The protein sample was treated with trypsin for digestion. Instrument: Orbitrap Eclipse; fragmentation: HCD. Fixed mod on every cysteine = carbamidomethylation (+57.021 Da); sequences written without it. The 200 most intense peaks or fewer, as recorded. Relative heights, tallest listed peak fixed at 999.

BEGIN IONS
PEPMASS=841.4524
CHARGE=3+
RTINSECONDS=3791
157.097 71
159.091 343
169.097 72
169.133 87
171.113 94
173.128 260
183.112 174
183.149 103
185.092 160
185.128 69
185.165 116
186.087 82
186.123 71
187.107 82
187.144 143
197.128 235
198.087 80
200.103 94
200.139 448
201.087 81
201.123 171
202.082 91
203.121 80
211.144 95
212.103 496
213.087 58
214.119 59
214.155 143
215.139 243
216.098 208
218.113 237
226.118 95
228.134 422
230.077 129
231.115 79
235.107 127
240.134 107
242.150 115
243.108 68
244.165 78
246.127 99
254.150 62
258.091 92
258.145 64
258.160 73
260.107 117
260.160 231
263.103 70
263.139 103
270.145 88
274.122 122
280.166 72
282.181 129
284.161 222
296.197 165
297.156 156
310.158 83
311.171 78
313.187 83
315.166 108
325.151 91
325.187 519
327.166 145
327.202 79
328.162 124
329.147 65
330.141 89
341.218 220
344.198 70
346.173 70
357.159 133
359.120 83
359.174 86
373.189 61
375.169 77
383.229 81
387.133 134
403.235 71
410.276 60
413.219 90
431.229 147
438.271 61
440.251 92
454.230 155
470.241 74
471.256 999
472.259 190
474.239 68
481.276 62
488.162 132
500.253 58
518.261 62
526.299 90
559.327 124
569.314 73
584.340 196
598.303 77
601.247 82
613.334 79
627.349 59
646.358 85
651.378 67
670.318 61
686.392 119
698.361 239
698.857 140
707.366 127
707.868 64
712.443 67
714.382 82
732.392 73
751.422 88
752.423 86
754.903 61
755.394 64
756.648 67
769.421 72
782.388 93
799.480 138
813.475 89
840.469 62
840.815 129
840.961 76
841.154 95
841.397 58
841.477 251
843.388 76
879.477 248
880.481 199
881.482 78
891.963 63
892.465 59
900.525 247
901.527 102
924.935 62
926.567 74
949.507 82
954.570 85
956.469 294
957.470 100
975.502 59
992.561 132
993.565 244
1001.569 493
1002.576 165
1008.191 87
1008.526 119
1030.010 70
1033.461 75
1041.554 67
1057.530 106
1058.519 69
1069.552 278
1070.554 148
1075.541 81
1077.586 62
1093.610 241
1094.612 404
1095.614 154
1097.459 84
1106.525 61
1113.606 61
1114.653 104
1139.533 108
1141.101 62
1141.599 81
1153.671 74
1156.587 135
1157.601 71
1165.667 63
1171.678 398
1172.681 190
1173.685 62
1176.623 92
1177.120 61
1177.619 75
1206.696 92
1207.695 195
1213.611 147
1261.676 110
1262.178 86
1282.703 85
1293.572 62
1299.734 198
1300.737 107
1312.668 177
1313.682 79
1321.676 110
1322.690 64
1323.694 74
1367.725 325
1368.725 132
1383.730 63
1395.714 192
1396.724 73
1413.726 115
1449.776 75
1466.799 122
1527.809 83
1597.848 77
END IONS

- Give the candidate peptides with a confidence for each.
  #1 NDEELNKLLSGVTIAQGGVLPNIQ, 0.99

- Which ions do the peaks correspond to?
  260.16 = y2, 471.26 = y4, 584.34 = y5, 230.08 = b2, 359.12 = b3, 488.16 = b4, 601.25 = b5, 843.39 = b7, 956.47 = b8, 1069.55 = b9, 1156.59 = b10, 1213.61 = b11, 1312.67 = b12, 1413.73 = b13, 707.37 = b13++, 1597.85 = b15, 891.96 = b17++, 242.15 = y2-H2O, 454.23 = y4-NH3, 598.30 = b11-H2O++, 1395.71 = b13-H2O, 698.36 = b13-H2O++, 754.90 = b14-H2O++, 755.39 = b14-NH3++, 202.08 = a2, 1041.55 = a9, 1261.68 = p++, 214.12 = int. GGV, 240.13 = int. LSG-H2O, 243.11 = int. QGG, 258.15 = int. LSG, 313.19 = int. IAQ, 325.19 = int. LPN, 327.20 = int. GGVL, 438.27 = int. LPNI, 472.26 = y4 M+1, 698.86 = b13-H2O++ M+1, 707.87 = b13++ M+1, 892.47 = b17++ M+1, 957.47 = b8 M+1, 1070.55 = b9 M+1, 1262.18 = p++ M+1, 1313.68 = b12 M+1, 1396.72 = b13-H2O M+1

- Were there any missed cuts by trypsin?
  Number missed: 1, directly after K7.

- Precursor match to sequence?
  Calculated m/z 841.4535 implies an error of -1.4 ppm.